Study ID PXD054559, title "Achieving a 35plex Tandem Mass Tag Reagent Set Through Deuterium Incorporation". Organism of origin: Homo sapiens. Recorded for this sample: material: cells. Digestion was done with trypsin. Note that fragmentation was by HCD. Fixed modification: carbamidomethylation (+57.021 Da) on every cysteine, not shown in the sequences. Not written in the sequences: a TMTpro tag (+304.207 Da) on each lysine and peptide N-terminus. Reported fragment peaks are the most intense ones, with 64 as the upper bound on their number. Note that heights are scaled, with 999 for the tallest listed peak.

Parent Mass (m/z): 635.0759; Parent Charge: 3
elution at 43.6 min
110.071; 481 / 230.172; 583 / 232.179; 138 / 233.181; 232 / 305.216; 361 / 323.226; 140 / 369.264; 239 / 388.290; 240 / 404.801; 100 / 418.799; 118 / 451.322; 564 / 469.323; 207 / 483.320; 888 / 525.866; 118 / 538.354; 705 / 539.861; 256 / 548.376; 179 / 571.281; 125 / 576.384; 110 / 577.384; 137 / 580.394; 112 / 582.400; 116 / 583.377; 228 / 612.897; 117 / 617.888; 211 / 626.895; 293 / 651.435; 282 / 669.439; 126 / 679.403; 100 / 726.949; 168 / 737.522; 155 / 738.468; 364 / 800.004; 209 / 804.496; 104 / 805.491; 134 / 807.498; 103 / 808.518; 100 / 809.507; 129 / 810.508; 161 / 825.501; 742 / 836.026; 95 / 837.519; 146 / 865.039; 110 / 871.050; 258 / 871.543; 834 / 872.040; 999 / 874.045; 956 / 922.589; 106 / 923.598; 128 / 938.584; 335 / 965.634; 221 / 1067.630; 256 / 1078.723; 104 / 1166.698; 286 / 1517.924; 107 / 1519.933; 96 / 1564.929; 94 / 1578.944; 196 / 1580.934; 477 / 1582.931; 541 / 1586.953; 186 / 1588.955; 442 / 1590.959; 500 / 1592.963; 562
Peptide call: KVEISSLSK [near certain]
Molecular formula: C67[13C]21H154N14[15N]6O24
Cleavages seen: 8 of 8
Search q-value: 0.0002
Source protein: Golgin subfamily A member 4 (GOLGA4, Q13439)
Position in protein: 1366-1374
Species: Homo sapiens
Measured neutral mass: 1902.206 Da
Stretches of unproven order: none
Ions assigned:
y1+: 451.322
y2+: 538.354
y3+: 651.435
y4+: 738.468
y5+: 825.501
y6+: 938.584
y7+: 1067.630
y8+: 1166.698
b1+: 737.522
b1++: 369.264
b2++: 418.799
b3+: 965.634
b3++: 483.320
b4+: 1078.723
b4++: 539.861
b5++: 583.377
b6++: 626.895
b8++: 726.949
y5-H2O+: 807.498
b6-H2O++: 617.888
cleaved tag: 305.216